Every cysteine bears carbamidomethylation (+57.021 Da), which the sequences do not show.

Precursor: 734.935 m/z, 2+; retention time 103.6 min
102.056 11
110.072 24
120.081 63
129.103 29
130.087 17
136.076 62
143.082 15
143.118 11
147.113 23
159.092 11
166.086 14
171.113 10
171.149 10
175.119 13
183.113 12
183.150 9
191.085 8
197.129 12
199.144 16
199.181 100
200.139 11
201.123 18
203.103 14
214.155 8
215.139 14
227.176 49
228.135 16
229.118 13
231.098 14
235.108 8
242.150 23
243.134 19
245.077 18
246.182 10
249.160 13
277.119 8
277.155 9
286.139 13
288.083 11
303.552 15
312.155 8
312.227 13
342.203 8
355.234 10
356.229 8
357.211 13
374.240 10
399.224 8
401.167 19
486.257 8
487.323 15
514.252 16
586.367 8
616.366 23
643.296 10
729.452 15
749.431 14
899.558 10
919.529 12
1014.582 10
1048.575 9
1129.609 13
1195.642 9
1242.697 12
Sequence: ILLDDGLIELQVK [0.99]
Share of listed intensity explained: 41%
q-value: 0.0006
From protein: Pyruvate kinase (pyk, Q99TG5)
Location: 121-133
Organism: Staphylococcus aureus
Neutral mass: 1467.855 Da
Residues whose order the peaks leave open: G6-L7
Annotated peaks: y1 at 147.113, y2 at 246.182, y3 at 374.240, y4 at 487.323, y5 at 616.366, y6 at 729.452, y8 at 899.558, y9 at 1014.582, y10 at 1129.609, y11 at 1242.697, b2 at 227.176, y1-H2O at 129.103, y1-NH3 at 130.087, y3-H2O at 356.229, y3-NH3 at 357.211, a2 at 199.181, int DGL at 286.139, int DDG at 288.083, int LLD at 342.203, int DGLI at 399.224, int LDDG at 401.167, immonium E at 102.056

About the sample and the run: Organism: Staphylococcus aureus. The study asks how a phage-resistant clinical Staphylococcus aureus strain of sequence type 239 responds to infection with a Herelleviridae phage. Exponential cultures were either infected with phage vB_SauM-515A1 at MOI 10 or left uninfected for 30 min, in three biological replicates, and analysed by proteomics alongside transcriptomics. Sample details: strain: SA191REV (sequence type 239); material: cells; medium: LB. Enzyme: trypsin. MS used: Q Exactive HF.